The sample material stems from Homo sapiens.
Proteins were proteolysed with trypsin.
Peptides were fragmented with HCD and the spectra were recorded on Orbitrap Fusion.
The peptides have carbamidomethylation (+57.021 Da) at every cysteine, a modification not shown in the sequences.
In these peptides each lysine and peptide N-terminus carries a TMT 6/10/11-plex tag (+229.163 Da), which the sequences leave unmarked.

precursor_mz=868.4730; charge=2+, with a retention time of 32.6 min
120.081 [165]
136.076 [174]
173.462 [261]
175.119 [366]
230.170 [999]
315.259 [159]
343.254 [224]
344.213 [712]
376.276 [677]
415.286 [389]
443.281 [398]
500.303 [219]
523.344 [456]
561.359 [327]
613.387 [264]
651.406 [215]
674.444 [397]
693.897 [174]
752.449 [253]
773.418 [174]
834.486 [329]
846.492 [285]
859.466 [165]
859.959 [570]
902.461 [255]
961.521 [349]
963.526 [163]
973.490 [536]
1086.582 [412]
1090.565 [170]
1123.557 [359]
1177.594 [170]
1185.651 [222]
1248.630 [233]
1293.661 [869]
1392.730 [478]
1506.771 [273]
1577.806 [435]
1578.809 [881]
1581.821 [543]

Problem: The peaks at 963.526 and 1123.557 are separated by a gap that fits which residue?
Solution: The separation is 160.031, consistent with cysteine (C) with carbamidomethylation at residue mass 160.031.

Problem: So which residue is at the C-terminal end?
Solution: Arginine (R).

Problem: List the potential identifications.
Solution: {"NVGLCEAIVQFTR": "99%"}

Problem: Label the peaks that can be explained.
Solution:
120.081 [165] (imm F)
136.076 [174] (n/a)
173.462 [261] (n/a)
175.119 [366] (y1)
230.170 [999] (intact tag)
315.259 [159] (n/a)
343.254 [224] (n/a)
344.213 [712] (b1)
376.276 [677] (n/a)
415.286 [389] (a2)
443.281 [398] (b2)
500.303 [219] (b3)
523.344 [456] (n/a)
561.359 [327] (n/a)
613.387 [264] (b4)
651.406 [215] (n/a)
674.444 [397] (n/a)
693.897 [174] (n/a)
752.449 [253] (n/a)
773.418 [174] (b5)
834.486 [329] (y7)
846.492 [285] (n/a)
859.466 [165] (prec-H2O^2)
859.959 [570] (prec-NH3^2)
902.461 [255] (b6)
961.521 [349] (n/a)
963.526 [163] (y8)
973.490 [536] (b7)
1086.582 [412] (b8)
1090.565 [170] (n/a)
1123.557 [359] (y9)
1177.594 [170] (n/a)
1185.651 [222] (b9)
1248.630 [233] (n/a)
1293.661 [869] (y11)
1392.730 [478] (y12)
1506.771 [273] (n/a)
1577.806 [435] (n/a)
1578.809 [881] (n/a)
1581.821 [543] (n/a)

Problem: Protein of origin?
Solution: Vacuolar fusion protein CCZ1 homolog (CCZ1, P86791), residues 61 to 73.

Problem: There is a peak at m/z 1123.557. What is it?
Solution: mz=1123.557; ion=y9; description=the last 9 residues (CEAIVQFTR), charge 1+

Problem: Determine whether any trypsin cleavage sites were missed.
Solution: No, none.